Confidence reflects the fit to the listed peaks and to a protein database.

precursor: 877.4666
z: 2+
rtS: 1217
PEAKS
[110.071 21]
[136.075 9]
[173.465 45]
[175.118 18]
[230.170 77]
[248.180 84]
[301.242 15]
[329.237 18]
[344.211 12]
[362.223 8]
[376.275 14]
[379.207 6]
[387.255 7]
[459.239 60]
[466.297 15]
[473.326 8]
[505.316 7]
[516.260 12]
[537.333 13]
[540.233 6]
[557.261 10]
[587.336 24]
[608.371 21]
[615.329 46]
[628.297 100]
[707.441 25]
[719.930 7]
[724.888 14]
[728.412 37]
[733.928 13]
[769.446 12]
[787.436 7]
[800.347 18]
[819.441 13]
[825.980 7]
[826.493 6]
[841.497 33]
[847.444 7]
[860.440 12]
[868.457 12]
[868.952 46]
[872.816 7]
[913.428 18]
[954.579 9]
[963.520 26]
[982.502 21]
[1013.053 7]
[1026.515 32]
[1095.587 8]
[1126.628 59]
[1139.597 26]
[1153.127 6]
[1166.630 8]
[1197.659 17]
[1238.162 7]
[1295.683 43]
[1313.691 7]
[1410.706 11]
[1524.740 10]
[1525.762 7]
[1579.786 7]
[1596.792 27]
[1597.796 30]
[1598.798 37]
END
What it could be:
#1 [+229.1629]-NDGVILLGDAHNMR | 0.99
Modifications: a TMT 6/10/11-plex tag on the N-terminus
Chemical formula: C71[13C]4H125N22[15N]O23S
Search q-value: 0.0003
Order not shown by the fragments: G8-D9, H11-N12
Ions assigned: 110.071 [imm(H)], 175.118 [y1], 230.170 [cleaved tag], 344.211 [b1], 459.239 [b2], 516.260 [b3], 540.233 [y4-NH3], 557.261 [y4], 587.336 [a4], 615.329 [b4], 628.297 [y5], 724.888 [b12 2+], 728.412 [b5], 800.347 [y7], 841.497 [b6], 868.457 [precursor-H2O 2+], 868.952 [precursor-NH3 2+], 913.428 [y8], 954.579 [b7], 1026.515 [y9], 1126.628 [b9], 1139.597 [y10], 1197.659 [b10], 1295.683 [y12], 1410.706 [y13]

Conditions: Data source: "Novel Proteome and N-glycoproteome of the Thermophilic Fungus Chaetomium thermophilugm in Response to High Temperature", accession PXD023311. Species: Thermochaetoides thermophila. For digestion, trypsin was used. Acquisition details: instrument Q Exactive Plus, fragmentation HCD.